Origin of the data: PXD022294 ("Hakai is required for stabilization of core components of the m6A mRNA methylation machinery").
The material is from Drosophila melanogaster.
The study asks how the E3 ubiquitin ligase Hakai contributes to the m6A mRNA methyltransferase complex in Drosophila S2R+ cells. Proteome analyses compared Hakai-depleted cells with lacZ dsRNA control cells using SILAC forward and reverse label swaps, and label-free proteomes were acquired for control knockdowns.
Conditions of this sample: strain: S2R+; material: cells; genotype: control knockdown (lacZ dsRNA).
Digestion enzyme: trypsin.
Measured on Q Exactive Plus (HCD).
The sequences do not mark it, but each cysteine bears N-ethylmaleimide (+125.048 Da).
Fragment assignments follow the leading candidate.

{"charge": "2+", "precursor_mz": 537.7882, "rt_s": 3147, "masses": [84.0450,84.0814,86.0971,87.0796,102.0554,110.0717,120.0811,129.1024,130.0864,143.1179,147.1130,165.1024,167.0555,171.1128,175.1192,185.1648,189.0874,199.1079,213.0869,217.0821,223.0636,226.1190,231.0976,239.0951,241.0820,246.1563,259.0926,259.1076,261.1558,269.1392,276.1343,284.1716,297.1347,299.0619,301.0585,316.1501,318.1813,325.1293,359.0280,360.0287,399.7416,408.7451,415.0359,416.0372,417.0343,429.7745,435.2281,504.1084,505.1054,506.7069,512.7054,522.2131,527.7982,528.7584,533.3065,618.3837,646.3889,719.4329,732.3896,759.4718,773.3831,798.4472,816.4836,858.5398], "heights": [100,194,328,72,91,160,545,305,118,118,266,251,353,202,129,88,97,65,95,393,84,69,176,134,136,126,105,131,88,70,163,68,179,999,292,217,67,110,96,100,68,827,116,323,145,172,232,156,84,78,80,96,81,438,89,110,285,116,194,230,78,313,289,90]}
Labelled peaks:
imm E-H2O	84.0450
imm K-NH3	84.0814
a1+	102.0554
y1-H2O+	129.1024
y1-NH3+	130.0864
y1+	147.1130
a2+	231.0976
b2-H2O+	241.0820
b2+	259.0926
y8-H2O++	399.7416
y8++	408.7451
y6+	618.3837
y7+	719.4329
y8+	816.4836
Candidate: EEPTTTVAVK [90%]
PTMs: none
Mass error: +1.3 ppm
Bonds covered: 4 of 9
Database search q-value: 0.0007
Precursor neutral mass: 1073.562 Da
Residues the ladder does not order: T5-V9
Another precursor seems to contribute: SEVILETKR/2 at m/z 537.81, with y1+ 175.1192, b2+ 217.0821, b3+ 316.1501, y4+ 533.3065, y5+ 646.3889, y6+ 759.4718, y7+ 858.5398